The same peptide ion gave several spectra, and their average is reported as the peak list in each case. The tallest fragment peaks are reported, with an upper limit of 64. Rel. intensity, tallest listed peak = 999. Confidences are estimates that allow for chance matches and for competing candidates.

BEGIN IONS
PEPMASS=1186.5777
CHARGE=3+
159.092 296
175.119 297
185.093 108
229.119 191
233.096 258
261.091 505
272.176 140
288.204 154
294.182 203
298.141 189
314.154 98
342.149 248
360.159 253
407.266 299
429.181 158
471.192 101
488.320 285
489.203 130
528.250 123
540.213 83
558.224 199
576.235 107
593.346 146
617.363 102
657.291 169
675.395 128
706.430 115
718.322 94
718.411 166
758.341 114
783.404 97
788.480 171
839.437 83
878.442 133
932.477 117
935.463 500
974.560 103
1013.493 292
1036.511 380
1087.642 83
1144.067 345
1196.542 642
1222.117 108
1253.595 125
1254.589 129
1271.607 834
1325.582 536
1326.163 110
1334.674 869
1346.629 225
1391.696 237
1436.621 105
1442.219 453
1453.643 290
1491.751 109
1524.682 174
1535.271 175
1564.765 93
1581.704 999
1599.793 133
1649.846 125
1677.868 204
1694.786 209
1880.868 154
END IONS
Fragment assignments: 175.119: y1, 288.204: y2, 488.320: y4, 617.363: y5, 718.411: y6, 878.442: y7, 935.463: y8, 1036.511: y9, 1196.542: y10, 1325.582: y11, 1453.643: y12, 1524.682: y13, 1581.704: y14, 1694.786: y15, 1880.868: y16, 1144.067: y20^2, 1222.117: y21^2, 1334.674: y23^2, 1391.696: y24^2, 1442.219: y25^2, 1491.751: y26^2, 1535.271: y27^2, 1599.793: y28^2, 261.091: b2, 360.159: b3, 489.203: b4, 576.235: b5, 1271.607: b11, 1677.868: b15, 839.437: b15^2, 932.477: b16^2, 1436.621: y12-NH3, 718.322: y12-H2O^2, 1326.163: y23-NH3^2, 342.149: b3-H2O, 471.192: b4-H2O, 558.224: b5-H2O, 657.291: b6-H2O, 758.341: b7-H2O, 1253.595: b11-H2O, 1254.589: b11-NH3, 233.096: a2, 229.119: internal-VE, 294.182: internal-PPV, 407.266: internal-PPVI, 593.346: internal-PPVIW, 675.395: internal-PQRPPV, 706.430: internal-PPVIWI, 159.092: immonium W
Putative IDs:
1. EMVESVTNPQRPPVIWIGAQEC(cam)TGC(cam)TESLLR 99%
Mods: carbamidomethylation on C22 and carbamidomethylation on C25
Chemical formula: C151H245N43O50S3
Explained intensity: 86%

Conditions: The sample material stems from Escherichia coli. Fragmentation method: HCD.